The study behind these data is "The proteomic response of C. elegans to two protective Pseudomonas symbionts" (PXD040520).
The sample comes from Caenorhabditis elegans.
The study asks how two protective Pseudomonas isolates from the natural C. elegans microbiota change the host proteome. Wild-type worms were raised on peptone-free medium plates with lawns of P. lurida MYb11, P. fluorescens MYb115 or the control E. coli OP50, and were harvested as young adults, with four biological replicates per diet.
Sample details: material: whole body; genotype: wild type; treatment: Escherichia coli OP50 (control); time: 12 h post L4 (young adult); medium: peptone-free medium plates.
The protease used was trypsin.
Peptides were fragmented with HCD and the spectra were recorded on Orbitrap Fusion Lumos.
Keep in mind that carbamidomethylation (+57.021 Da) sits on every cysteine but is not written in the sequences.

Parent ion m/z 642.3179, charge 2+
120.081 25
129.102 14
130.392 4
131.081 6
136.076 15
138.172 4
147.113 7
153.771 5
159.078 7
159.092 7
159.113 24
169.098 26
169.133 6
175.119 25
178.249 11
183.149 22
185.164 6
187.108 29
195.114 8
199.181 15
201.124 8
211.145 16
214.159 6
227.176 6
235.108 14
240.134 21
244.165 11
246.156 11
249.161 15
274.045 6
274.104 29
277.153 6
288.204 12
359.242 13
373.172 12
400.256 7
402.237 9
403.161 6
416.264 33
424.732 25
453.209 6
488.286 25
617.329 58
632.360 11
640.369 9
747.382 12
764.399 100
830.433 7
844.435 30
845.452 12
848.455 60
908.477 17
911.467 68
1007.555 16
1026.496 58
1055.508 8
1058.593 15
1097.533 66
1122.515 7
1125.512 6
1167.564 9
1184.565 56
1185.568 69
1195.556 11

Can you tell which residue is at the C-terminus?
R (arginine).

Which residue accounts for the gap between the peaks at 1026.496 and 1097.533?
Spacing 71.037 -> alanine (A), residue mass 71.037.

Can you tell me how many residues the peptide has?
11 amino acid residues.

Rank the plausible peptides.
1) VSADFFEEIAR	secure, 99%

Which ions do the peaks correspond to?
{"y1": 175.119, "y2": 246.156, "y3": 359.242, "y4": 488.286, "y5": 617.329, "y6": 764.399, "y7": 911.467, "y8": 1026.496, "y9": 1097.533, "y10": 1184.565, "b2": 187.108, "b4": 373.172, "b2-H2O": 169.098, "b3-H2O": 240.134, "a2": 159.113, "int(SA-CO)": 131.081, "int(SA)": 159.078, "int(SAD)": 274.104, "Imm-F": 120.081, "y10 M+1": 1185.568}

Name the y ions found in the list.
y1, y2, y3, y4, y5, y6, y7, y8, y9 and y10.